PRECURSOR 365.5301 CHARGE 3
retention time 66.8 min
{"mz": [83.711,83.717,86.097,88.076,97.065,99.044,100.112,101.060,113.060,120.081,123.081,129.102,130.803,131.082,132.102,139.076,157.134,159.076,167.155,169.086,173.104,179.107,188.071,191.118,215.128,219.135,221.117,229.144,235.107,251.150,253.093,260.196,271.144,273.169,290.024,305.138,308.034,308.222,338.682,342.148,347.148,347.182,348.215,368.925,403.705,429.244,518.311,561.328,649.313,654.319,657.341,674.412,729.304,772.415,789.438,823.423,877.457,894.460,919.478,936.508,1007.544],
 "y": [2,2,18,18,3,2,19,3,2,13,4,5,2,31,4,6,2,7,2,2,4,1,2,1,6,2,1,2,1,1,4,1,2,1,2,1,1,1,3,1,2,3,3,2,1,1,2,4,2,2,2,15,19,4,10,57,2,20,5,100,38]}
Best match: SAFDRVMRL
Posterior probability: 0.99
Modified residues: none | Chemical formula: C47H79N15O13S | Matched intensity: 51% | Cleavages seen: 6 of 8 | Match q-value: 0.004 | Precursor neutral mass: 1093.568 Da | Residues whose order the peaks leave open: V6-R8
Fragment assignments:
86.097,immonium L/I
120.081,immonium F
131.082,a2
132.102,y1
159.076,b2
518.311,y4
674.412,y5
772.415,y6-NH3
789.438,y6
919.478,y7-NH3
936.508,y7
1007.544,y8

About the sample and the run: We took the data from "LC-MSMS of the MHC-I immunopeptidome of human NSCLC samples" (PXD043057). This sample is of Homo sapiens origin. The sample: material: lung tumor tissue; clinical group: non-small cell lung carcinoma; extract: MHC class I immunoprecipitation (W6/32), eluted peptides. A protease was not used on the sample before the peptides were measured. Instrument | orbitrap.